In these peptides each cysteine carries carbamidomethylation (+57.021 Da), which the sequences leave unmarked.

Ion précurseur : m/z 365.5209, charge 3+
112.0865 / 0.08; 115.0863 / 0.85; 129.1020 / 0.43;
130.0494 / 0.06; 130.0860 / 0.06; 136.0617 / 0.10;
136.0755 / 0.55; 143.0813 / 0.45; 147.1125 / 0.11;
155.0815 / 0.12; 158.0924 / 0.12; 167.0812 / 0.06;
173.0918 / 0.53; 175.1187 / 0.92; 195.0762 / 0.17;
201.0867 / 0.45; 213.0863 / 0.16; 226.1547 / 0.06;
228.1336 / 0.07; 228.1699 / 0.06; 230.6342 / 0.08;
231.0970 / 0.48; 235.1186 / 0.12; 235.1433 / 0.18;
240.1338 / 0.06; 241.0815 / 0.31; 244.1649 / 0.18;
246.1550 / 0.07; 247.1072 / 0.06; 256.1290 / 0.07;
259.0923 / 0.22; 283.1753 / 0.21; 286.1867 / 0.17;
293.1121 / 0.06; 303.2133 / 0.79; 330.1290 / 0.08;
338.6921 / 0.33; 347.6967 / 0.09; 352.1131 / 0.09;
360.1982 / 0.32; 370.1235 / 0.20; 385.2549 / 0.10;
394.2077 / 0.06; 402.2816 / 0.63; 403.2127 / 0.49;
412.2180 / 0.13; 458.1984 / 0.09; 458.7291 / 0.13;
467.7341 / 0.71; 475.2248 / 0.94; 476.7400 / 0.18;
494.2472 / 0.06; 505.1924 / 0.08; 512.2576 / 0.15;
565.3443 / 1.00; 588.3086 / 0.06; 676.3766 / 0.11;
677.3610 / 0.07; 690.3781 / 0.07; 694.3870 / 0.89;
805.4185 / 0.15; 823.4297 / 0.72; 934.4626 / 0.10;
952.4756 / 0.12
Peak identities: R-NH3 immonium at 112.0865, a2 at 115.0863, Y immonium at 136.0755, b2 at 143.0813, y1-NH3 at 158.0924, AQ(deam)-CO internal at 173.0918, y1 at 175.1187, AQ(deam) internal at 201.0867, VK internal at 228.1699, Q(deam)E-CO internal at 231.0970, Q(deam)E-H2O internal at 241.0815, Q(deam)E internal at 259.0923, y4^2 at 283.1753, y2-NH3 at 286.1867, EY internal at 293.1121, y2 at 303.2133, AQ(deam)E internal at 330.1290, y5-H2O^2 at 338.6921, y5^2 at 347.6967, y3-NH3 at 385.2549, y3 at 402.2816, y6-H2O^2 at 403.2127, y6^2 at 412.2180, y7-H2O^2 at 467.7341, y7^2 at 476.7400, y8^2 at 512.2576, y4 at 565.3443, y5-H2O at 676.3766, y5-NH3 at 677.3610, y5 at 694.3870, y6-H2O at 805.4185, y6 at 823.4297, y7-H2O at 934.4626, y7 at 952.4756
Assignment: AAQ(deam)EEYVKR
Probability correct: 99%
Monoisotopic mass: 1093.5404 Da
Precursor mass error: +0.4 ppm
Matched intensity: 74%
Backbone bonds with an ion: 8 of 8
Protein: Fructose-bisphosphate aldolase A (ALDOA, P04075)
Protein positions: 323-331
Species: Homo sapiens

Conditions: Sample organism: Homo sapiens. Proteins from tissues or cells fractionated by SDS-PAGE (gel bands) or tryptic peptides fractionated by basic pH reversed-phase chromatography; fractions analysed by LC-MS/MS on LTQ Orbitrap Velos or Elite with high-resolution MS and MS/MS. Sample details: clinical group: histologically normal; time: adult; material: frontal cortex; extract: basic reversed-phase peptide fractionation; method: basic reversed-phase fractionation, LTQ Orbitrap Elite; fraction: 02. Proteins were subjected to digestion with trypsin. Ion dissociation was performed by HCD.